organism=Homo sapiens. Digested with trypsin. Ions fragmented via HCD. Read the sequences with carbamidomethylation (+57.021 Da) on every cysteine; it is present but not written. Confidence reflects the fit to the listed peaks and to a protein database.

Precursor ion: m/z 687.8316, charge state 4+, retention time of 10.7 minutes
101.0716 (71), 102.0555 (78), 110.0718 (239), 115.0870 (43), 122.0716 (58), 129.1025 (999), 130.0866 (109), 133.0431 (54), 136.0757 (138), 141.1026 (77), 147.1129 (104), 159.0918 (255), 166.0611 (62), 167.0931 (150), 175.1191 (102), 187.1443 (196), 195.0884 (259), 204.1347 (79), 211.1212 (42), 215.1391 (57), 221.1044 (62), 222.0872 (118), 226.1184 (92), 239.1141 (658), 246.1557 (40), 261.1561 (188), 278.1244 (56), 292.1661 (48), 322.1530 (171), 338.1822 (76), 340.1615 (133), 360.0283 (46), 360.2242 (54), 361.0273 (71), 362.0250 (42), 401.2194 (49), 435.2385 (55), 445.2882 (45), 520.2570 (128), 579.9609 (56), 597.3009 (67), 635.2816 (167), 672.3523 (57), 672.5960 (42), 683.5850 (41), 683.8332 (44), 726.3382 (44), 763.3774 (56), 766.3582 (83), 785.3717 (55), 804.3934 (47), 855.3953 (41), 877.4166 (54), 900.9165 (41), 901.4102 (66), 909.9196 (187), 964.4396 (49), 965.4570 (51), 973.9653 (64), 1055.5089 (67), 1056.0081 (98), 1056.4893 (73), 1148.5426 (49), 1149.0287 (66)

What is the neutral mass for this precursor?
M = (m/z − 1.00728) × 4 = 2747.297 Da.

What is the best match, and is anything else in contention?
#1 THTIWYKPVREDEESNKDCVGGK, probability 99%

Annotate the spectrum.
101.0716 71 ?
102.0555 78 immonium E
110.0718 239 immonium H
115.0870 43 ?
122.0716 58 ?
129.1025 999 y1-18
130.0866 109 y1-17
133.0431 54 immonium C(cam)
136.0757 138 immonium Y
141.1026 77 ?
147.1129 104 y1
159.0918 255 immonium W
166.0611 62 ?
167.0931 150 ?
175.1191 102 ?
187.1443 196 int. TI-28
195.0884 259 ?
204.1347 79 y2
211.1212 42 a2
215.1391 57 int. TI
221.1044 62 b2-18
222.0872 118 ?
226.1184 92 ?
239.1141 658 b2
246.1557 40 ?
261.1561 188 y3
278.1244 56 ?
292.1661 48 int. YK
322.1530 171 y9^3
338.1822 76 ?
340.1615 133 b3
360.0283 46 ?
360.2242 54 y4
361.0273 71 ?
362.0250 42 ?
401.2194 49 int. TIW
435.2385 55 b4-18
445.2882 45 ?
520.2570 128 y5
579.9609 56 ?
597.3009 67 int. PVRED
635.2816 167 y6
672.3523 57 ?
672.5960 42 ?
683.5850 41 ?
683.8332 44 ?
726.3382 44 int. PVREDE
763.3774 56 y7
766.3582 83 ?
785.3717 55 ?
804.3934 47 ?
855.3953 41 ?
877.4166 54 y8
900.9165 41 y16-18^2
901.4102 66 y16-17^2
909.9196 187 y16^2
964.4396 49 ?
965.4570 51 y17-17^2
973.9653 64 y17^2
1055.5089 67 ?
1056.0081 98 ?
1056.4893 73 ?
1148.5426 49 y19^2
1149.0287 66 ?

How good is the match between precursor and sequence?
The calculated value is m/z 687.8316, and the resulting error is 0.0 ppm.